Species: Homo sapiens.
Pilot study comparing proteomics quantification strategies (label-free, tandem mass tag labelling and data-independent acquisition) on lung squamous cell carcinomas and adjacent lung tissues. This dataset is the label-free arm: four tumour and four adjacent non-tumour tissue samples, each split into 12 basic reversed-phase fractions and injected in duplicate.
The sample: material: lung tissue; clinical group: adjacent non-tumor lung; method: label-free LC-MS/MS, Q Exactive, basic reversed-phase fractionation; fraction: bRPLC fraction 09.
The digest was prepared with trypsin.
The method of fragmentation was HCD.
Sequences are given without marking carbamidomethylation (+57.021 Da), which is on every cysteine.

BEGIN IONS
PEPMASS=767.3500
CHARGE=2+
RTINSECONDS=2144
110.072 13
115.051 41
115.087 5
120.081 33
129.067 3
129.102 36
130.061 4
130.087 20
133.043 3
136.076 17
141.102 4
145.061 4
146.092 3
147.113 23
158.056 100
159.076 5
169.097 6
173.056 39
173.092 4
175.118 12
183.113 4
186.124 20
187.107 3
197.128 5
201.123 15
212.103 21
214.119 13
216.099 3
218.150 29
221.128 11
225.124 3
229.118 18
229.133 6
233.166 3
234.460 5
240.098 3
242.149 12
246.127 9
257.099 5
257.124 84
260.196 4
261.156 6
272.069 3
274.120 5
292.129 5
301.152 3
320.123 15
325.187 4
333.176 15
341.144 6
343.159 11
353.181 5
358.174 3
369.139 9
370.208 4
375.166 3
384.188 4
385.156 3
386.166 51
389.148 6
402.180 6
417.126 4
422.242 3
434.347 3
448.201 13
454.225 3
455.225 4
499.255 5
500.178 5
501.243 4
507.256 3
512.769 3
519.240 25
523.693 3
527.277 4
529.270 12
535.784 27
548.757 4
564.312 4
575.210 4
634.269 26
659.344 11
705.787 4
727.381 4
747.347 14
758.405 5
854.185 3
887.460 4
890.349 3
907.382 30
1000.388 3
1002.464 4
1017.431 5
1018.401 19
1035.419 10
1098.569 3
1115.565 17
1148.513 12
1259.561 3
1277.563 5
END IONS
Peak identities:
147.113  y1 +K
218.150  y2 +A
333.176  y3 +D
448.201  y4 +D
519.240  y5 +A
634.269  y6 +D
747.347  y7 +L
907.382  y8 +C
1148.513  y10 +LQ
1277.563  y11 +E
158.056  b1 +[Carbamyl]-N
257.124  b2 +V
386.166  b3 +E
499.255  b4 +L
129.102  y1-H2O
130.087  y1-NH3
201.123  y2-NH3
890.349  y8-NH3
1017.431  y9-H2O
1259.561  y11-H2O
240.098  b2-NH3
369.139  b3-NH3
130.061  a1
358.174  a3
229.118  int(VE)
242.149  int(LQ)
246.127  int(CL-CO)
274.120  int(CL)
389.148  int(CLD)
402.180  int(LQC)
417.126  int(DADD)
133.043  Imm-C(cam)
What it could be:
1. [Carbamyl]-NVELQCLDADDAK (prob. 0.99)
PTMs: carbamylation on the N-terminus; Elemental formula: C61H100N18O26S; Calculated monoisotopic mass: 1532.6777 Da; Precursor mass error: +5.1 ppm; Backbone bonds with an ion: 12 of 12; Protein: Band 3 anion transport protein (SLC4A1, P02730); Residues: 880-892; Organism: Homo sapiens; Order taken from the database: none